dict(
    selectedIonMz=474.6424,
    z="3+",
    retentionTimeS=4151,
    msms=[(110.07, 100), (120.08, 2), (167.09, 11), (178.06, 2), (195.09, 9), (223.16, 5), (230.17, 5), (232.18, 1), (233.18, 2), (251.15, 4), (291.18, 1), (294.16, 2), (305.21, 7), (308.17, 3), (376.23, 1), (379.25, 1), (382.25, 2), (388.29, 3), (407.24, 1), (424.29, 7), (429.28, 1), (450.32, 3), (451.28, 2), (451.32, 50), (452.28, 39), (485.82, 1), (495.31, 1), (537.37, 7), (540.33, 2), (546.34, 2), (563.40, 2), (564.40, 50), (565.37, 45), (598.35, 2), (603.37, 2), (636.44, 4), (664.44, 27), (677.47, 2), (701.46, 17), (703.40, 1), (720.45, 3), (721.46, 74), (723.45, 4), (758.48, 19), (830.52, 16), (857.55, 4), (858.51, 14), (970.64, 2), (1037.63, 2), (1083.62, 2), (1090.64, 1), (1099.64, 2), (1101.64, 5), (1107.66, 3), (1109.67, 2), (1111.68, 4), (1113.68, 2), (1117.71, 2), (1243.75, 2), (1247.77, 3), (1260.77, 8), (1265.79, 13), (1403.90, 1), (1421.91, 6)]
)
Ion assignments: 451.32 = y(1) +K[TMTpro] | 564.40 = y(2) +L | 701.46 = y(3) +H | 758.48 = y(4) +G | 857.55 = y(5) +V | 429.28 = y(5)^2 | 970.64 = y(6) +L | 485.82 = y(6)^2 | 452.28 = b(1) +[TMTpro]-F | 565.37 = b(2) +L | 664.44 = b(3) +V | 721.46 = b(4) +G | 858.51 = b(5) +H | 424.29 = a(1) | 537.37 = a(2) | 636.44 = a(3) | 830.52 = a(5) | 1421.91 = precursor | 167.09 = internal-GH-28 | 195.09 = internal-GH | 223.16 = internal-HL-28 | 251.15 = internal-HL | 294.16 = internal-VGH | 308.17 = internal-GHL | 407.24 = internal-LVGH | 110.07 = immonium H | 120.08 = immonium F | 305.21 = intact tag
Proposed peptide: [TMTpro]-FLVGHLK[TMTpro] [99%]
PTMs: a TMTpro tag on the N-terminus and a TMTpro tag on K7 | Formula: C56[13C]14H114N12[15N]4O14 | Mass error: +0.2 ppm | Share of listed intensity explained: 85% | Backbone bonds with an ion: 6 of 6 | Residues the ladder does not order: none

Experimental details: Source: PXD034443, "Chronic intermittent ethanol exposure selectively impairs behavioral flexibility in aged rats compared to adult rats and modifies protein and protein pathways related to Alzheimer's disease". The material is from Rattus norvegicus. Sample conditions: material: hippocampus; time: young adult (8 weeks old at start); tmt mix: ethanol gavage and water gavage rats; fraction: 2. Proteins were digested with trypsin. Tandem mass spectra were obtained on Q Exactive HF.